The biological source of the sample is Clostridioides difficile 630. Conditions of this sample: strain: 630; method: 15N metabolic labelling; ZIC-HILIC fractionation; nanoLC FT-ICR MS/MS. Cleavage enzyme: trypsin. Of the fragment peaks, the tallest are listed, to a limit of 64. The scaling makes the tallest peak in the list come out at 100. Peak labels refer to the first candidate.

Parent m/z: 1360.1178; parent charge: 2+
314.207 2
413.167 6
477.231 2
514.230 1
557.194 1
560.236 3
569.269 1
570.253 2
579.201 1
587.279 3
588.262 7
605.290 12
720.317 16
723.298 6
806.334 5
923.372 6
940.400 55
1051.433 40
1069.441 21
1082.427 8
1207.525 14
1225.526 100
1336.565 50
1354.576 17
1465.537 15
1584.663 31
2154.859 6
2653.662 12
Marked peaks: {"314.21": "b3", "413.17": "internal-PEAD", "477.23": "y4", "560.24": "internal-PEADF", "587.28": "y5-18", "588.26": "y5-17", "605.29": "y5", "720.32": "y6", "723.30": "internal-PEADFY", "923.37": "y8-17", "940.40": "y8", "1051.43": "y9-18", "1069.44": "y9", "1207.53": "y11-18", "1225.53": "y11", "1336.57": "y12-18", "1354.58": "y12", "1584.66": "y14"}
Best hit: SILVPEADFYTEEGVEGYDQDTNK
ID confidence: fairly high
Alternatives: none close
Modifications: none; Molecular formula: C119H175N27O46; Calculated mass: 2718.2185 Da; Explained intensity: 88%; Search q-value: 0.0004; Organism: Clostridioides difficile; Neutral mass: 2718.221 Da; Order not fixed by the main ion series: S1-L3, V4-Y10, T11-E12, G14-V15, G17-Y18, D21-K24